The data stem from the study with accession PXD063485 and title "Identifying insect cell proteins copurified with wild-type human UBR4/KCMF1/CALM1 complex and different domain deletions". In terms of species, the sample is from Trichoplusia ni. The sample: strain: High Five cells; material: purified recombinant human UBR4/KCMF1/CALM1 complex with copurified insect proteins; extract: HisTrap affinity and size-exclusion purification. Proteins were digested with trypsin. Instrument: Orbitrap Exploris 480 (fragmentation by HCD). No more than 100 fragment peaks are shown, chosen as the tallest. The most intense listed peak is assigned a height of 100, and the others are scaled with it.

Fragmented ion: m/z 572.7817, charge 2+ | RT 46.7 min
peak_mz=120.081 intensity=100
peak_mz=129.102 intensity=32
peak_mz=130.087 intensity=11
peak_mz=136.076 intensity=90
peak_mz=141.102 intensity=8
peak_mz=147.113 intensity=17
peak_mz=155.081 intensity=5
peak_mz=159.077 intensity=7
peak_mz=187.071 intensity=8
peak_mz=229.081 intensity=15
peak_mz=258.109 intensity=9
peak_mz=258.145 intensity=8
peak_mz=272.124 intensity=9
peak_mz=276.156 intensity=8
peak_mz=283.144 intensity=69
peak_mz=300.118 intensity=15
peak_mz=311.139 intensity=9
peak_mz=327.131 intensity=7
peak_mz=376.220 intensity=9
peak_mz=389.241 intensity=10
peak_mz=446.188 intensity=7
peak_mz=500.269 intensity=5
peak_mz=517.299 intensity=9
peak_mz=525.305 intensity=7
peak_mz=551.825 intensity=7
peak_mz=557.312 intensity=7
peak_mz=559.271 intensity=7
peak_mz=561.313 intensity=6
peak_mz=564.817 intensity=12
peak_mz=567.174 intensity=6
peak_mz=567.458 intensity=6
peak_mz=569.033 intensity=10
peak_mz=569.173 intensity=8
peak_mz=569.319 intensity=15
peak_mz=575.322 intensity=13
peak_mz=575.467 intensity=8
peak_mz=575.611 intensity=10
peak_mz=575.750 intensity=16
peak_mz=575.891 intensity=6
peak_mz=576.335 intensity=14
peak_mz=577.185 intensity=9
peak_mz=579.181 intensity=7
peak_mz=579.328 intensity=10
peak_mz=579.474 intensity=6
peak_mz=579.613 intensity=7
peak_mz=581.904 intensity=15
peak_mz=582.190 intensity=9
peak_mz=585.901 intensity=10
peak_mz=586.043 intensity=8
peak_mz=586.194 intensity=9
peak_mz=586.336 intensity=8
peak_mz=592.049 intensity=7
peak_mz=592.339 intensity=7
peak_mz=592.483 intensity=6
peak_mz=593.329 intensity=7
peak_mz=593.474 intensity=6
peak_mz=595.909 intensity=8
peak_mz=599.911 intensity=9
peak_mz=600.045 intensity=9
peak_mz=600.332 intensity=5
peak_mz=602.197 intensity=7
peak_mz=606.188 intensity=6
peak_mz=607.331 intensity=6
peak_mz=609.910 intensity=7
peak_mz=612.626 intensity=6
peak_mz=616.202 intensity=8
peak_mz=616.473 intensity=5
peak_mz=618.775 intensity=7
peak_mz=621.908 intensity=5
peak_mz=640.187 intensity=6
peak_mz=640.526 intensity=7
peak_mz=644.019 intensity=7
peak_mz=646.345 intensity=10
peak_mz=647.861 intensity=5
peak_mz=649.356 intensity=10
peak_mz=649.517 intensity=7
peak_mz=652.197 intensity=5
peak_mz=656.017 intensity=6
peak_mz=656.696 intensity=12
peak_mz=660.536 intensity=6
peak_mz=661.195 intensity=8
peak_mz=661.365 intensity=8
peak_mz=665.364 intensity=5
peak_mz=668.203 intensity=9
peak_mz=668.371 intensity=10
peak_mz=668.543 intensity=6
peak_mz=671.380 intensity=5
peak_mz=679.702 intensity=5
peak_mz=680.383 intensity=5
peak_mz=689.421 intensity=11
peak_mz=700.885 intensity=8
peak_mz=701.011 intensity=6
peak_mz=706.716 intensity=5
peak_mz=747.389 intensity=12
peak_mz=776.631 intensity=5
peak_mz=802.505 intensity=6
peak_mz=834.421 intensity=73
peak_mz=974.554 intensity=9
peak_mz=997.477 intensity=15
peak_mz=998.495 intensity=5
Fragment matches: 120.08: Imm-F; 136.08: Imm-Y; 834.42: y7; 283.14: a2; 129.10: y1-H2O; 147.11: y1; 997.48: y8; 747.39: y6; 130.09: y1-NH3; 646.35: y5; 389.24: y3; 517.30: y4; 311.14: b2; 276.16: y2; 258.15: y2-H2O; 446.19: internal-STEQ; 500.27: y4-NH3
Candidate peptides: {"FYSTEQLEK": "99%"}
Error: +3.5 ppm; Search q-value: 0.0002; Protein match: Titin isoform X1 (LOC113495447, A0A7E5VNR1); Position in protein: 1807-1815; Residues the ladder does not order: none